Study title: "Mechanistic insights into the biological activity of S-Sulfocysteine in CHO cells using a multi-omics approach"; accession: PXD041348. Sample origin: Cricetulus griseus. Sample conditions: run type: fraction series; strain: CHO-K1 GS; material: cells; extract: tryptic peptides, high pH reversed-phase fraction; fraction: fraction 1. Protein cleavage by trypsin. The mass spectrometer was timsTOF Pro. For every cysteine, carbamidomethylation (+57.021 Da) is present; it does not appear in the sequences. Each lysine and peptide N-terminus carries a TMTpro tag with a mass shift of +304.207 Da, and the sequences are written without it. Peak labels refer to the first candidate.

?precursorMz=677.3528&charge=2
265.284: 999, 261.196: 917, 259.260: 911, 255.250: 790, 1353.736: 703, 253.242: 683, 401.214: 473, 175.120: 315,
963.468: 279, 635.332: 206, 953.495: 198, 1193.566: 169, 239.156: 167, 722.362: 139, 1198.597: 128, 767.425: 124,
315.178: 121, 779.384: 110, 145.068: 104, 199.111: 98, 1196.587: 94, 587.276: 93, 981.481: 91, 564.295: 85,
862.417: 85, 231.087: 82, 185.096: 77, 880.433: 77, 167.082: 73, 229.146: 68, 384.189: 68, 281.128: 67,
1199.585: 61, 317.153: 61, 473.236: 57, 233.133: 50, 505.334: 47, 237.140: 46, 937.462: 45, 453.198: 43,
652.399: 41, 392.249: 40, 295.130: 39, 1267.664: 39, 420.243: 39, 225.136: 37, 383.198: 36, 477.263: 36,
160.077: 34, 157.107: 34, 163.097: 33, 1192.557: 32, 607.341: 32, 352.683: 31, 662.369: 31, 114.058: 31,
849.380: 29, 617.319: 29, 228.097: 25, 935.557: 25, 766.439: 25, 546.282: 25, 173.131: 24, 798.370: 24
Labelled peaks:
y3: 401.21
y1: 175.12
b6: 953.50
b4: 767.43
y5: 587.28
y3-NH3: 384.19
b2: 505.33
b3: 652.40
b1: 392.25
y7: 849.38
Candidate sequences:
* SLFDADPER [99%]
PTMs: only the fixed ones | Chemical formula: C53[13C]7H93N13[15N]2O20 | Calculated monoisotopic mass: 1352.6897 Da | Share of listed intensity explained: 15% | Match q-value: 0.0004 | Measured neutral mass: 1352.691 Da | Residues the ladder does not order: A5-D6, P7-E8